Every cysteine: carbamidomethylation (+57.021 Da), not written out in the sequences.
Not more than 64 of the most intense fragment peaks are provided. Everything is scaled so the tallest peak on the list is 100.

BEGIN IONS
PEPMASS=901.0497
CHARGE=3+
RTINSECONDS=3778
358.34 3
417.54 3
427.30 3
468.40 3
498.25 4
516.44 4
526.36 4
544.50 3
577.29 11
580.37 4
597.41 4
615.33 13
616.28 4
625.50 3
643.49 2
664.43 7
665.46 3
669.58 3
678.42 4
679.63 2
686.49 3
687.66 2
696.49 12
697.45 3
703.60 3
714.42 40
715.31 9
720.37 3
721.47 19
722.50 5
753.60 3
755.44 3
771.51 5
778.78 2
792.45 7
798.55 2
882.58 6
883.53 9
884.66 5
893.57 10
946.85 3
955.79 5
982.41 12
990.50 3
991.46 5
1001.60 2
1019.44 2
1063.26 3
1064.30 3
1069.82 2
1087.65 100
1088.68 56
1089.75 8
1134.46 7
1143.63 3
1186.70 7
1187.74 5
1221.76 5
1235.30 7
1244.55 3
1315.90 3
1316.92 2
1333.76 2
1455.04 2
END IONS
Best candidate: TITTPDAACDDGDTCDVTAGSPTFGR
Match confidence: fairly high
Competing matches: none
Monoisotopic mass: 2700.1279 Da; Explained intensity: 15%; Cleavages seen: 7 of 25; Protein's organism: Myxococcus xanthus; Observed mass: 2700.127 Da
Marked peaks: 577.29 = y5, 664.43 = y6, 665.46 = y6 isotope, 721.47 = y7, 722.50 = y7 isotope, 771.51 = b8, 792.45 = y8, 893.57 = y9, 1001.60 = y19^2, 1019.44 = b20^2

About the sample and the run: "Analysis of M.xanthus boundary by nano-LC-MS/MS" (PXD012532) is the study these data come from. Taxonomy: Myxococcus xanthus DK 1622. Conditions of this sample: strain: DK1622; material: colony cells from interaction zone; medium: CTT agar (1.5%); pairing: wild type with wild type (non-boundary); genotype: wild type. Protease for the digest: trypsin. The instrument was LTQ Orbitrap Velos, and the fragmentation method was CID. Fragment masses are of low resolution, good to about 0.5 m/z.